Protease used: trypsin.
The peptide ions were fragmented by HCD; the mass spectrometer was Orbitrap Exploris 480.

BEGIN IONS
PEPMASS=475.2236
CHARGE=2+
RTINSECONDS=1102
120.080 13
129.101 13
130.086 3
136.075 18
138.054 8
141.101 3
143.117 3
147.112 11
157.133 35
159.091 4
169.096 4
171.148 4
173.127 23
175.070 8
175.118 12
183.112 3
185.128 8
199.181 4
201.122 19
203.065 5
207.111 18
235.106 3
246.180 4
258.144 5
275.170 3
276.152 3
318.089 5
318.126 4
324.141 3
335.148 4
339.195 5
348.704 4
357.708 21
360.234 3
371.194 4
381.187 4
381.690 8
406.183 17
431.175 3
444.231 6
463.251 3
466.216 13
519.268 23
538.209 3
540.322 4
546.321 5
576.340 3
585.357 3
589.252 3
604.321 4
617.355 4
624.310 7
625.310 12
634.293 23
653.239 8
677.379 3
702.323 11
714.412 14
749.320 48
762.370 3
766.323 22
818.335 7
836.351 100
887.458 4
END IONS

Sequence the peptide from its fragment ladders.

The precursor at m/z 475.2236, charge 2+, has a neutral mass of 948.433 Da.

y-ion ladder, read starting at the C-terminus, from H2O plus a proton (19.018):
y1 175.118: +156.100 = R
y2 335.148: +160.030 = C(+57.02)
y3 406.183: +71.035 = A
y4 519.268: +113.085 = L/I
y5 634.293: +115.025 = D
y6 749.320: +115.027 = D
y7 836.351: +87.031 = S
Subtract the last y ion from the whole peptide (MH+): 113.09 = L/I

The b ions, taken from the N-terminus, build up from a proton (1.007):
b2 201.122: +200.115 = tentatively L/I + S, or T + V, order unknown
b4 431.175: +230.053 = a gap consistent with D + D

Spectrum assigned to ISDDLAC(+57.02)R (calc. 948.433 Da). The ladders do not distinguish L from I.

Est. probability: 99%
Annotated peaks:
- internal LA-CO, 157.133
- a2, 173.127
- internal SD-CO, 175.070
- y1, 175.118
- b2-H2O, 183.112
- internal LA, 185.128
- b2, 201.122
- internal SD, 203.065
- internal SDD, 318.089
- y2, 335.148
- y3, 406.183
- b4, 431.175
- p-H2O(2+), 466.216
- y4, 519.268
- y5, 634.293
- y6, 749.320
- y7-H2O, 818.335
- y7, 836.351